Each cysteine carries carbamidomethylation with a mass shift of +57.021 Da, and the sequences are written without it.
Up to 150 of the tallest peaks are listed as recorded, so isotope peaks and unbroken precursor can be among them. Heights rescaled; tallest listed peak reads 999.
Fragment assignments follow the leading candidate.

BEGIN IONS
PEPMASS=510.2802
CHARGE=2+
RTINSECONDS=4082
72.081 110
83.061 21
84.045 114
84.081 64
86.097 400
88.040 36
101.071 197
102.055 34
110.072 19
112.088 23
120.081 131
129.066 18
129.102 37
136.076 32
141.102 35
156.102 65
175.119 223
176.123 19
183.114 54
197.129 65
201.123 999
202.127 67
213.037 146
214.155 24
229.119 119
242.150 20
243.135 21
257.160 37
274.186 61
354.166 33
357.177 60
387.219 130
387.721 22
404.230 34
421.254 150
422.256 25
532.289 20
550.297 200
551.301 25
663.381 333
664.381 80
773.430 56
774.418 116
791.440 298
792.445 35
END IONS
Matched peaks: 175.12 is y1+ +R | 274.19 is y2+ +V | 421.25 is y3+ +F | 550.30 is y4+ +E | 663.38 is y5+ +L | 791.44 is y6+ +Q | 229.12 is b2+ +DI | 357.18 is b3+ +Q | 257.16 is y2-NH3+ | 404.23 is y3-NH3+ | 532.29 is y4-H2O+ | 773.43 is y6-H2O+ | 774.42 is y6-NH3+ | 387.22 is y6-H2O++ | 88.04 is a1+ | 201.12 is a2+ | 214.16 is int. IQ-CO | 242.15 is int. IQ | 243.14 is int. LE | 72.08 is immonium V | 84.05 is immonium E-H2O | 86.10 is immonium L/I | 101.07 is immonium Q | 102.06 is immonium E | 112.09 is immonium R-NH3 | 120.08 is immonium F | 176.12 is y1+ iso1 | 202.13 is a2+ iso1 | 387.72 is y6-H2O++ iso1 | 422.26 is y3+ iso1 | 551.30 is y4+ iso1 | 664.38 is y5+ iso1 | 792.45 is y6+ iso1
Sequences that fit:
  DIQLEFVR	99%
Modified residues: none; Chemical formula: C46H74N12O14; Monoisotopic mass: 1018.5447 Da; Intensity explained: 88%; Order taken from the database: D1-I2

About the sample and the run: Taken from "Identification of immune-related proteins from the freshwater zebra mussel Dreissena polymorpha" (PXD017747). The sample comes from Dreissena polymorpha. The protease used was trypsin. Spectra were acquired on Q Exactive HF.